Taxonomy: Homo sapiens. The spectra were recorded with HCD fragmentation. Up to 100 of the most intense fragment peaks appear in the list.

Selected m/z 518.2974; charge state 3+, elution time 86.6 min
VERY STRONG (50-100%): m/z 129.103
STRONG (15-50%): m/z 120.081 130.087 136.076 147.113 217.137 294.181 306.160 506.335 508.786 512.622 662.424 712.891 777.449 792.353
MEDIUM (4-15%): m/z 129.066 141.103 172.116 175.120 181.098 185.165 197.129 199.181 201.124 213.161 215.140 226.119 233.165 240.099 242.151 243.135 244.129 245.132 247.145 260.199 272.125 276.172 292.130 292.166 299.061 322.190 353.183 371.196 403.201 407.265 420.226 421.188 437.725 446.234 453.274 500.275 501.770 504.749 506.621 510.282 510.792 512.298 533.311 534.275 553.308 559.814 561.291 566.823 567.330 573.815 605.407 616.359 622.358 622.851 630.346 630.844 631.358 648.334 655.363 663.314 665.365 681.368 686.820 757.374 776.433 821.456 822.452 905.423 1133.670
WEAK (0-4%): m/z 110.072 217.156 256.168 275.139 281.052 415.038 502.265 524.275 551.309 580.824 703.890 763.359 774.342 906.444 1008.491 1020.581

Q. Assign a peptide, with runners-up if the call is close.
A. KYQLDKDGVVLFK
How sure: secure, 99%

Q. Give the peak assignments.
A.
120.08 → F immonium
129.10 → y1-H2O+
130.09 → y1-NH3+
136.08 → Y immonium
147.11 → y1+
185.17 → internal VL-CO
213.16 → internal VL
242.15 → internal QL
244.13 → internal DK
256.17 → internal GVV
272.13 → internal DGV
275.14 → b2-NH3+
276.17 → y2-H2O+
292.13 → internal YQ
292.17 → b2+
294.18 → y2+
371.20 → internal DGVV
403.20 → b3-NH3+
407.27 → y3+
420.23 → b3+
437.73 → b7-NH3++
446.23 → b7++
453.27 → y8++
506.34 → y4+
510.79 → y9++
512.30 → precursor-H2O+++
512.62 → precursor-NH3+++
524.28 → b9++
533.31 → b4+
567.33 → y10++
573.82 → b10++
605.41 → y5+
622.36 → y11-H2O++
622.85 → y11-NH3++
630.35 → b11++
631.36 → y11++
648.33 → b5+
662.42 → y6+
703.89 → b12++
712.89 → y12++
776.43 → b6+
777.45 → y7+
1020.58 → y9+
1133.67 → y10+

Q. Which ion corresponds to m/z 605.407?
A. m/z 605.407 is labelled y5+, which refers to the last 5 residues (VVLFK), charge 1+.

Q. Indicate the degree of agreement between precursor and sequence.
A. The computed m/z is 518.2960; the error is therefore +2.8 ppm.